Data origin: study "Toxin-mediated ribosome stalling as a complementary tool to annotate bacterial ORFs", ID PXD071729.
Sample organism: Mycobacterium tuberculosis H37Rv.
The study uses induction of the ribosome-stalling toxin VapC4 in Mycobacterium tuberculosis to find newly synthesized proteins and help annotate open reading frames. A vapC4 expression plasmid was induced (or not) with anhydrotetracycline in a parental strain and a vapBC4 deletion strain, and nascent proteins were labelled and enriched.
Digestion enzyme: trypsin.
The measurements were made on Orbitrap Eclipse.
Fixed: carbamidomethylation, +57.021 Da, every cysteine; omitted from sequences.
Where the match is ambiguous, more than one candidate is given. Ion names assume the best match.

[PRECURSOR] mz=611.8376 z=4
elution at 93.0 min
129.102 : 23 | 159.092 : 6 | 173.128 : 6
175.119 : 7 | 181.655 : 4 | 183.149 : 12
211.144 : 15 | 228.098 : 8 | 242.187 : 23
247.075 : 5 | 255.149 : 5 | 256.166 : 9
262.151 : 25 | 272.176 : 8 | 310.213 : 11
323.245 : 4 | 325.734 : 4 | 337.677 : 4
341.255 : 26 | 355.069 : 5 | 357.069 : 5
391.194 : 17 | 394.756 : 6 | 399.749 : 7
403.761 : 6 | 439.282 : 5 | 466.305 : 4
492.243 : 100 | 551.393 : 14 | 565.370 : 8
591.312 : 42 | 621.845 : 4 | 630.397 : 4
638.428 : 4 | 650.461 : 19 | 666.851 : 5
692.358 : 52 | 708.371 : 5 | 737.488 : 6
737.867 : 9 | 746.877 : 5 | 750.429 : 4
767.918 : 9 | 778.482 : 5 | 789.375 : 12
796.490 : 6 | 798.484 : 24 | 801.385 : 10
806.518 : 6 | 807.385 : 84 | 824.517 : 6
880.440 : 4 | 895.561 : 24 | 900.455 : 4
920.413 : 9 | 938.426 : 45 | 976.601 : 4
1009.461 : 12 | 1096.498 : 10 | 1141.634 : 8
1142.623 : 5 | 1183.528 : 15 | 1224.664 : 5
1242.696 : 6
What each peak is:
175.119  y1 +R
262.151  y2 +S
630.397  y6
798.484  y8 +PA
399.749  y8^2
666.851  b12^2
708.371  b13-18^2
Peptide: VHREELDVSGPITNVPALVGVSR [toss-up, 60%]
Neutral mass: 2443.321 Da
Probably mixed in: LKVPLVSSAMDTVTESR, charge 3, m/z 611.66; its peaks: b2 242.187, b3 341.255, y3 391.194, y4 492.243, b5 551.393, y5 591.312, b6 650.461, y6 692.358, b7 737.488, y7 807.385, b9 895.561, y8 938.426, y9 1009.461, y10 1096.498, b11 1141.634, y11 1183.528